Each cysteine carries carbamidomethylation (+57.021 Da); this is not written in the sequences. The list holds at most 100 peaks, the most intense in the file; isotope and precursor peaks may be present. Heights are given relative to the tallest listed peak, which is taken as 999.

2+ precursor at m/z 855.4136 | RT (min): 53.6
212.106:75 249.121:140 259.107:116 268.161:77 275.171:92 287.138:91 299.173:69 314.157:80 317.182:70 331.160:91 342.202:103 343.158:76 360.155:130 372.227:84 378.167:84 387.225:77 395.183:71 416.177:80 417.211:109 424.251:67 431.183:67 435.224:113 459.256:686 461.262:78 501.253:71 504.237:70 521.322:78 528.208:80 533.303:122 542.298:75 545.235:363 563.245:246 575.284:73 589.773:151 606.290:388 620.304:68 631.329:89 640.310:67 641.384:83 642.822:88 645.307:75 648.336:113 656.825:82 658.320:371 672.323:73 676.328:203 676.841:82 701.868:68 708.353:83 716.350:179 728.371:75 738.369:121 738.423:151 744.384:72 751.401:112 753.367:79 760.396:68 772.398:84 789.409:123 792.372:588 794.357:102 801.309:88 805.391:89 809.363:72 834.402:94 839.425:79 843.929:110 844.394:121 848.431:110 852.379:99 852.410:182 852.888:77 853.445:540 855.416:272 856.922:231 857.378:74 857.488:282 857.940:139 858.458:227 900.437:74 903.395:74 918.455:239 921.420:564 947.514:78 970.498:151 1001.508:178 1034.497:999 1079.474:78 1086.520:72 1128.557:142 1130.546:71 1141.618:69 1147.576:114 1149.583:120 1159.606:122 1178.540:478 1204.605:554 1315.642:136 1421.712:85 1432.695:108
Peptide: EFTQGILEWM[+15.9949]PSGAK (99%)
Modified residues: oxidation on M10
Chemical formula: C77H116N18O24S
Calculated mass: 1708.8131 Da
Precursor mass error: -0.2 ppm
Intensity explained: 48%
Bond coverage: 9 of 14
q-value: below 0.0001
What each peak is: 275.171 is y3, 459.256 is y5, 606.290 is y6, 792.372 is y7, 921.420 is y8, 1034.497 is y9, 1147.576 is y10, 1204.605 is y11, 378.167 is b3, 563.245 is b5, 676.328 is b6, 789.409 is b7, 918.455 is b8, 728.371 is y7-CH4SO, 903.395 is y8-H2O, 970.498 is y9-CH4SO, 1130.546 is y10-NH3, 1315.642 is y12-NH3, 708.353 is y13-H2O++, 259.107 is b2-H2O, 360.155 is b3-H2O, 545.235 is b5-H2O, 658.320 is b6-H2O, 900.437 is b8-H2O, 1086.520 is b9-H2O, 249.121 is a2, 648.336 is a6, 855.416 is prec++, 299.173 is QGI internal, 542.298 is ILEW internal

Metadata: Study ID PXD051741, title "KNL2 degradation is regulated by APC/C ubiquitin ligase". The biological material was derived from Arabidopsis thaliana. Protease for the digest: trypsin. Instrument | maXis.